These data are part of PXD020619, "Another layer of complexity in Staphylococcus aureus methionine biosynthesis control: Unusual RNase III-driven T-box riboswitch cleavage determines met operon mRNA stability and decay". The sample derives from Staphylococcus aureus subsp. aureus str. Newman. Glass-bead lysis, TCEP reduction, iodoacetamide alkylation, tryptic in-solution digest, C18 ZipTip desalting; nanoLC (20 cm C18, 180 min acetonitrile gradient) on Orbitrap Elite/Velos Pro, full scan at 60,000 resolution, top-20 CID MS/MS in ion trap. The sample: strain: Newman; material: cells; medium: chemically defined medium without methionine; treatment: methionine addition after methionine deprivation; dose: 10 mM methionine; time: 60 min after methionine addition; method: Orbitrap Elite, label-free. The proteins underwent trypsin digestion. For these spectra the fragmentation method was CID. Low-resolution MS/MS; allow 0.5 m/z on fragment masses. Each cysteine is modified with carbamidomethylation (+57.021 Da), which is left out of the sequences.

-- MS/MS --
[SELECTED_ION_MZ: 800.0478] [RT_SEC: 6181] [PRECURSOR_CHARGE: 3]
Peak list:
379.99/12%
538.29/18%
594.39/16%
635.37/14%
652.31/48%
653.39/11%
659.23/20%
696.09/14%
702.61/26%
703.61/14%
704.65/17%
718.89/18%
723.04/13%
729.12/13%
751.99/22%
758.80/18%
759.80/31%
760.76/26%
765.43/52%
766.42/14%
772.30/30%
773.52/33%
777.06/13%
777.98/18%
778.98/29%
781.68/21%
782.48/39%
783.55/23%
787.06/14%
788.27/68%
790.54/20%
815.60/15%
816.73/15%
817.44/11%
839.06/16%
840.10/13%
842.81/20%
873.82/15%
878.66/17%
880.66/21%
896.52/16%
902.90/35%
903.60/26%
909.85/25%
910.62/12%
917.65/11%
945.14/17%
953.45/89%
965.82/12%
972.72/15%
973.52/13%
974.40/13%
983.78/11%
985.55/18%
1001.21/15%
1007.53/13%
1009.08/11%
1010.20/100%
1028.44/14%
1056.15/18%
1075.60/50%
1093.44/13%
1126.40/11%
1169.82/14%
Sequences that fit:
#1 M(ox)TMITPIDKNDDELLNSFER	90%
#2 MTM(ox)ITPIDKNDDELLNSFER	10%
The peaks do not settle the modification site.
Formula: C101H164N26O37S2
Calculated monoisotopic mass: 2397.1192 Da
Matched intensity: 35%
Cleavages seen: 11 of 19
Observed mass: 2397.122 Da
Order not shown by the fragments: P6-D12, F18-R20
Peaks accounted for (best match):
* 538.29 = y4
* 652.31 = y5
* 765.43 = y6
* 878.66 = y7
* 1007.53 = y8
* 902.90 = y15++
* 953.45 = y16++
* 1010.20 = y17++
* 1075.60 = y18++
* 1126.40 = y19++
* 594.39 = b5
* 817.44 = b14++
* 974.40 = b17++
* 653.39 = y5 iso1
* 766.42 = y6 iso1